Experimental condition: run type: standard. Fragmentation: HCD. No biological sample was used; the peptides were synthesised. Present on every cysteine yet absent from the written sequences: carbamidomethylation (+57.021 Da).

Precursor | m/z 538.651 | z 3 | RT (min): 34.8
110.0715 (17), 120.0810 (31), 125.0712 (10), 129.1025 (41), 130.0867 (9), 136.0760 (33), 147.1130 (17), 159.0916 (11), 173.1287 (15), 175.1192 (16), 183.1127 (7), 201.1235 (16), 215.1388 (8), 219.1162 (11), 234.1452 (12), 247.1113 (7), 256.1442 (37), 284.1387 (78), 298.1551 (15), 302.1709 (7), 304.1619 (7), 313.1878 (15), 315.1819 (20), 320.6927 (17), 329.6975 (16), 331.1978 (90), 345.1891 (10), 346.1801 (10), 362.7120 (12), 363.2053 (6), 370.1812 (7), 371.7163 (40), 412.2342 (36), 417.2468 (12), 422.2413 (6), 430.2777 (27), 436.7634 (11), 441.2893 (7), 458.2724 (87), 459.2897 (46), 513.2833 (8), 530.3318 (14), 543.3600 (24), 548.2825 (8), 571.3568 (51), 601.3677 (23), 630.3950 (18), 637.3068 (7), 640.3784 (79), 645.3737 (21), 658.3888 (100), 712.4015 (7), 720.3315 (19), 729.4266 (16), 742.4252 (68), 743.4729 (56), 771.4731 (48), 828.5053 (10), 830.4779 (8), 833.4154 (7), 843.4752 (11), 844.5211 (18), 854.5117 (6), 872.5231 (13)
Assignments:
147.1130 y1+ +K
234.1452 y2+ +S
331.1978 y3+ +P
459.2897 y4+ +K
645.3737 y5+ +W
742.4252 y6+ +P
371.7163 y6++
843.4752 y7+ +T
422.2413 y7++
729.4266 y13++
345.1891 b3+ +RTS
458.2724 b4+ +I
571.3568 b5+ +I
658.3888 b6+ +S
329.6975 b6++
771.4731 b7+ +L
872.5231 b8+ +T
436.7634 b8++
129.1025 y1-H2O+
130.0867 y1-NH3+
313.1878 y3-H2O+
362.7120 y6-H2O++
363.2053 y6-NH3++
640.3784 b6-H2O+
320.6927 b6-H2O++
854.5117 b8-H2O+
430.2777 a4+
543.3600 a5+
630.3950 a6+
743.4729 a7+
844.5211 a8+
173.1287 internal SI-CO
183.1127 internal SI-H2O
201.1235 internal SI
215.1388 internal LT
256.1442 internal PW-CO
284.1387 internal PW
302.1709 internal TSI
315.1819 internal WK
412.2342 internal PWK
513.2833 internal TPWK
159.0916 imm W
Interpretation: RTSIISLTPWKPSK - 99%
Modifications: none | Monoisotopic mass: 1612.9301 Da | Intensity explained: 81% | Backbone bonds with an ion: 12 of 13 | Precursor neutral mass: 1612.931 Da | Order not fixed by the main ion series: T2-S3
Probable co-eluting peptide: GLHSQNFTQALLER (3+, m/z 538.62): y1+ 175.1192, y2+ 304.1619, y3+ 417.2468, y4+ 530.3318, y5+ 601.3677, b6+ 637.3068, y7+ 830.4779